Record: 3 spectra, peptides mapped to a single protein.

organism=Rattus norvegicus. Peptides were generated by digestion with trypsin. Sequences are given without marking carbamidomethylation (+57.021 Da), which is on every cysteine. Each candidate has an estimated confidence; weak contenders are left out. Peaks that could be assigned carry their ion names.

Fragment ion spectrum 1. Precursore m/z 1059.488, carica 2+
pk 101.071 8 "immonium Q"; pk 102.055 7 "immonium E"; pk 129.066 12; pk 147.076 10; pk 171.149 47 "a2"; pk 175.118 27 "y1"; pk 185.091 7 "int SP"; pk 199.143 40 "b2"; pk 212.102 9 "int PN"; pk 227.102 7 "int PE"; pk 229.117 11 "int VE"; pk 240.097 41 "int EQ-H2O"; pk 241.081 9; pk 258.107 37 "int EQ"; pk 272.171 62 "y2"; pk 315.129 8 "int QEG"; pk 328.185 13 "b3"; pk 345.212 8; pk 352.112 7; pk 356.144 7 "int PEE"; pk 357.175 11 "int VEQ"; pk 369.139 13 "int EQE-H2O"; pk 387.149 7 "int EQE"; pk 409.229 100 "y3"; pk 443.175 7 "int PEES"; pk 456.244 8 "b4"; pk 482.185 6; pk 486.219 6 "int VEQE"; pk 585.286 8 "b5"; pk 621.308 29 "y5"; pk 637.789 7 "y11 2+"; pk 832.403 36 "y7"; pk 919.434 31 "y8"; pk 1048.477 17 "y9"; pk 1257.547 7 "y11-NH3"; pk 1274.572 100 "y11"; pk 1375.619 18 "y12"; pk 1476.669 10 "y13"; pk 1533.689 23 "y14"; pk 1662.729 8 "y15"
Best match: VVEQEGTTPEESPNPDHPR, confident

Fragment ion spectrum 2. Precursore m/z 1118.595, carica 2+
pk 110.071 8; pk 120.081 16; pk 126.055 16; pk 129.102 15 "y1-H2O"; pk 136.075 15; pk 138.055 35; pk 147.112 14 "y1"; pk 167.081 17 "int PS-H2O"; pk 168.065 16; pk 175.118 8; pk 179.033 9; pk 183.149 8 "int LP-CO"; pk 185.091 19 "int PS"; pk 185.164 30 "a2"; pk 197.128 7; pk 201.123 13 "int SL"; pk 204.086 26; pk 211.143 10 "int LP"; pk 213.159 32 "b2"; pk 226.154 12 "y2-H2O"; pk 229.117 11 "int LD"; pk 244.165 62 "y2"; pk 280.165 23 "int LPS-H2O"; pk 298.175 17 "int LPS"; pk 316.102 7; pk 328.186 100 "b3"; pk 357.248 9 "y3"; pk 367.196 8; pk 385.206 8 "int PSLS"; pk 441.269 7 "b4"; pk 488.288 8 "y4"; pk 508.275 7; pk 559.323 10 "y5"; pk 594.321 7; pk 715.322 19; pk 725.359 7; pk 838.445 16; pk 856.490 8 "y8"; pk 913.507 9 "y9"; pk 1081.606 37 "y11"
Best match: VLDLPSLSSQDPAGPSLAMLPK, confident

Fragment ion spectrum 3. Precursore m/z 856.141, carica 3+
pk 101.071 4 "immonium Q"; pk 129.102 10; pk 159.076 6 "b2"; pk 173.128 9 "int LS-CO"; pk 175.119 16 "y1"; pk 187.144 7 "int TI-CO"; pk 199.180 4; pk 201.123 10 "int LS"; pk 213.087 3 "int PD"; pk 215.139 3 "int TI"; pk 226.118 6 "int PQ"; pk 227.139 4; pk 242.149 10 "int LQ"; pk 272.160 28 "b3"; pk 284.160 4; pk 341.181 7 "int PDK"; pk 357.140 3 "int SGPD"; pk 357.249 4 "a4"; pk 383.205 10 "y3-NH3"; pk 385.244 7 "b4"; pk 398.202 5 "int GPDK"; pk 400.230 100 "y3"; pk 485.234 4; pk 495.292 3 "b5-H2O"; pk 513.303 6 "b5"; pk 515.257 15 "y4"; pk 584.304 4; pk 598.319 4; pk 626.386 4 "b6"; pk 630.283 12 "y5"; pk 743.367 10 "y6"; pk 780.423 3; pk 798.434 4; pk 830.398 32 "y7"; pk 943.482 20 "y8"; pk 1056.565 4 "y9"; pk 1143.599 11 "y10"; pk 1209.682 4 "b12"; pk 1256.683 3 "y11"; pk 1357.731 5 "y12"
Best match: TGLLQLSGPDKVTISLLSLDDPQR, confident

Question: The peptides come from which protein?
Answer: Inter alpha-trypsin inhibitor, heavy chain 4 (Itih4, F7EYF5).

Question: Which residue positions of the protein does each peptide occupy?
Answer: VLDLPSLSSQDPAGPSLAMLPK (700-721), VVEQEGTTPEESPNPDHPR (722-740), TGLLQLSGPDKVTISLLSLDDPQR (841-864).

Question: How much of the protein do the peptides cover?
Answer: 7% of the sequence (65 out of 933 residues).